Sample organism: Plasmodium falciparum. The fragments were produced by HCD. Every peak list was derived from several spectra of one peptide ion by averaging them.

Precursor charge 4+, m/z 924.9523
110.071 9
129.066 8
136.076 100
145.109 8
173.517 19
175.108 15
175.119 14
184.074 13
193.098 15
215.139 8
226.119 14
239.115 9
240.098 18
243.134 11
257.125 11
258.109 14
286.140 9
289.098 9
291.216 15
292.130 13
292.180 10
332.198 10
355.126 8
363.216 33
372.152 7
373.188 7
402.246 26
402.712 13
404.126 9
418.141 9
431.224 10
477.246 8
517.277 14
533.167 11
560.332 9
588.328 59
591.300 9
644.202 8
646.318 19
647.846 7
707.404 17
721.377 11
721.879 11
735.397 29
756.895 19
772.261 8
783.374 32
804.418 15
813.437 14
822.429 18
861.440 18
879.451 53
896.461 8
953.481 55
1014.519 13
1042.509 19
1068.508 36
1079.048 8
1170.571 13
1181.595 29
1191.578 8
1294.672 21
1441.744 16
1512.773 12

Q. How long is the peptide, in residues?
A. Residue count: 30.

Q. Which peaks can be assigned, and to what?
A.
110.071 → imm(H)
136.076 → imm(Y)
145.109 → cleaved tag
175.119 → y1
215.139 → int. EL-CO
226.119 → int. PQ
240.098 → int. QE-H2O
243.134 → int. EL
257.125 → int. QQ
258.109 → int. QE
286.140 → int. LDG
289.098 → int. C(cam)Q
292.130 → int. YQ
292.180 → b1
332.198 → int. LAF
363.216 → b2
372.152 → int. QQD
373.188 → int. PQF
402.246 → y3
404.126 → int. QDC(cam)
418.141 → int. C(cam)QE
477.246 → y8++
517.277 → y4
533.167 → int. DC(cam)QE
560.332 → a4
588.328 → b4
591.300 → y10++
646.318 → y5
647.846 → y11++
707.404 → a5
721.377 → y12++
721.879 → y12++ 13C
735.397 → b5
756.895 → y13++
783.374 → y6
804.418 → b6-H2O
813.437 → y14++
822.429 → b6
861.440 → b7-H2O
879.451 → b7
896.461 → y7
953.481 → y8
1014.519 → a8
1042.509 → b8
1068.508 → y9
1170.571 → b9
1181.595 → y10
1191.578 → y20-NH3++
1294.672 → y11
1441.744 → y12
1512.773 → y13

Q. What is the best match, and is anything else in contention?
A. (itraq4)-FAPQFSGYQQQDC(cam)QELLAFLLDGLHEDLNR [high]

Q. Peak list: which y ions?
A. y1, y3, y4, y5, y6, y7, y8, y9, y10, y11, y12, y13 and y14.

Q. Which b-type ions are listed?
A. b1, b2, b4, b5, b6, b7, b8 and b9.

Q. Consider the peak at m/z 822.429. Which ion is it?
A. The peak at m/z 822.429 belongs to b6, i.e. the first 6 residues (FAPQFS), charge 1+.